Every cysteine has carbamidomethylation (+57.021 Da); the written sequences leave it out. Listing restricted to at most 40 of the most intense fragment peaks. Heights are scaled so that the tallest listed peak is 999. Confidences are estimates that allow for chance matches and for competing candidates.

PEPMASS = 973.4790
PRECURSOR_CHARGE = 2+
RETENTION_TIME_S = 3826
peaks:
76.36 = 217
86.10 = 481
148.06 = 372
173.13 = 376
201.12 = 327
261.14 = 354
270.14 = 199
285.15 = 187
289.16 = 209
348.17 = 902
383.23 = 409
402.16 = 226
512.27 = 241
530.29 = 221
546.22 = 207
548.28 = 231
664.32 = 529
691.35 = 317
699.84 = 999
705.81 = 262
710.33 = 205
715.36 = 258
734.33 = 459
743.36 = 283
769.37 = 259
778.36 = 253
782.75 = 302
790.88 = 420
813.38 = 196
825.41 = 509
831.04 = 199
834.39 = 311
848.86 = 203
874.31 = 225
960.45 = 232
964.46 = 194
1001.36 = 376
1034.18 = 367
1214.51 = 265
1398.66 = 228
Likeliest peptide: NVAQQANSSADQLASLSLE
Conf.: 60%
Measured neutral mass: 1944.943 Da
Assigned peaks: 148.06 [y1]; 261.14 [y2]; 348.17 [y3]; 548.28 [y5]; 813.38 [b8]; 1214.51 [b12]; 964.46 [precursor-H2O^2]; 86.10 [imm. L/I]

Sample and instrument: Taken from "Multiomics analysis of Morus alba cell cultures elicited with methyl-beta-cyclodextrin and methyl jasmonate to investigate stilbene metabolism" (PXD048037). Taxonomy: Morus alba. Conditions of this sample: material: suspension culture cells; extract: total protein, phenol extraction, tryptic digest. Peptides were generated by digestion with trypsin. MS2 spectra: CID, acquired on 6550 iFunnel Q-TOF LC/MS.